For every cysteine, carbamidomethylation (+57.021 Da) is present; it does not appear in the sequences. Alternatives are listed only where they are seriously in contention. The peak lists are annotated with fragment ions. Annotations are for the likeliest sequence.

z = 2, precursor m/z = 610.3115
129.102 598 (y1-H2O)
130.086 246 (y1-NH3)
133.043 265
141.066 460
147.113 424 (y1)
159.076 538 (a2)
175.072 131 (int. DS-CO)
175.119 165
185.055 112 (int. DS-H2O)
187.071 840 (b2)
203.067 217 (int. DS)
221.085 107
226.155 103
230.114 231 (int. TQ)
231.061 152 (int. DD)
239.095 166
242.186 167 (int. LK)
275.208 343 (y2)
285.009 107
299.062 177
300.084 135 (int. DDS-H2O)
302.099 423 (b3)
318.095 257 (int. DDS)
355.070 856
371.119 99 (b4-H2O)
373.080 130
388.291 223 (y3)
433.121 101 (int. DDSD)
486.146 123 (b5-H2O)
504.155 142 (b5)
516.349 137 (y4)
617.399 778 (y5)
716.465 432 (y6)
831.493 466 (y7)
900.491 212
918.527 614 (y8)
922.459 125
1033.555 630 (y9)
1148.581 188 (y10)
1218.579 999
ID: ADDSDVTQLKK (almost certain, 99%)
Elemental formula: C50H86N14O21
Monoisotopic mass: 1218.6092 Da
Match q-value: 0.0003
Specificity: one end was not made by the enzyme

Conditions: The sample was prepared from Verticillium dahliae JR2. Sample conditions: strain: JR2; material: mycelium; medium: simulated xylem medium; time: 2 days; extract: GFP pull-down eluate. The digesting enzyme was trypsin. The data come from Q Exactive HF. Where isotope peaks gave a fragment's charge, it was converted to its singly charged m/z.